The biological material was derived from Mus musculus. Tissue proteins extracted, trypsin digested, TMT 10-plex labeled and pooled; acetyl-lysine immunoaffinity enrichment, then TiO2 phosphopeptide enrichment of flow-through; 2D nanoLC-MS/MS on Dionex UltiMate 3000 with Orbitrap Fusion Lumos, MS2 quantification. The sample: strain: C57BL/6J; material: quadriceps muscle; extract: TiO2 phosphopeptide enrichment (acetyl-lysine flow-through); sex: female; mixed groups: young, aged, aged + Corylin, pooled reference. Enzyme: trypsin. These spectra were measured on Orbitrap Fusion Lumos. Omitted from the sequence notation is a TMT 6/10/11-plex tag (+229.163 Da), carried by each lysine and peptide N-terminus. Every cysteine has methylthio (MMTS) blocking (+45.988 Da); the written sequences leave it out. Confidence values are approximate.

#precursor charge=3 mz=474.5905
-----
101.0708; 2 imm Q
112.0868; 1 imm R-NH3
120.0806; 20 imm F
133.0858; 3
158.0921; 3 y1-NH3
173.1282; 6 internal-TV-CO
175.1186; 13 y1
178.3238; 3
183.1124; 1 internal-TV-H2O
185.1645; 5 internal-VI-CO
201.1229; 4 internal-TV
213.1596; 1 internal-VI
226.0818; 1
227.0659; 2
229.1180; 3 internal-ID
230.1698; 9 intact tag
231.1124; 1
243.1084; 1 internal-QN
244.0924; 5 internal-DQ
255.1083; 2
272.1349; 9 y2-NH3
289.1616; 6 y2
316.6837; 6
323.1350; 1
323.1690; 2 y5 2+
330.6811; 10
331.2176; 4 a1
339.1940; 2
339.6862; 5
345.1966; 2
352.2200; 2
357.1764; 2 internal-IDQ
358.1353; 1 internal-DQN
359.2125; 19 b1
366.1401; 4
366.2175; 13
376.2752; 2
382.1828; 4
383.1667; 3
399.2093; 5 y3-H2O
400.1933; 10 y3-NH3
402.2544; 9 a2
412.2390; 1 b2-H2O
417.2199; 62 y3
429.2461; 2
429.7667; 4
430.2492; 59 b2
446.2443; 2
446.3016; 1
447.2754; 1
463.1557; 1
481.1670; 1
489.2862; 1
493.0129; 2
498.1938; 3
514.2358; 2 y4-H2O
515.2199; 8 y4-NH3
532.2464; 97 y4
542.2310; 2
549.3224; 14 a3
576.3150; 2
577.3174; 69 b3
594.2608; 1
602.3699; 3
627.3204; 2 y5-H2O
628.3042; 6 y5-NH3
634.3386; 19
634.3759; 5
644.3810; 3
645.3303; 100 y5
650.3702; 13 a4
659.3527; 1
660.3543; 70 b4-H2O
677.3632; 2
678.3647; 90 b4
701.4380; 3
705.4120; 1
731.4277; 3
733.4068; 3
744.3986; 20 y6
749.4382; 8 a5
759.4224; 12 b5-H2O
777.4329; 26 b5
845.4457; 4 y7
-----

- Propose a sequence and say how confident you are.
  1) EAFTVIDQNR | firm

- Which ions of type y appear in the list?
  y1, y2, y3, y4, y5, y6 and y7.

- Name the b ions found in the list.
  b1, b2, b3, b4 and b5.

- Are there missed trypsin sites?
  Zero missed sites.

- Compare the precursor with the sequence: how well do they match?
  The error is -1.2 ppm, given a calculated m/z of 474.5911.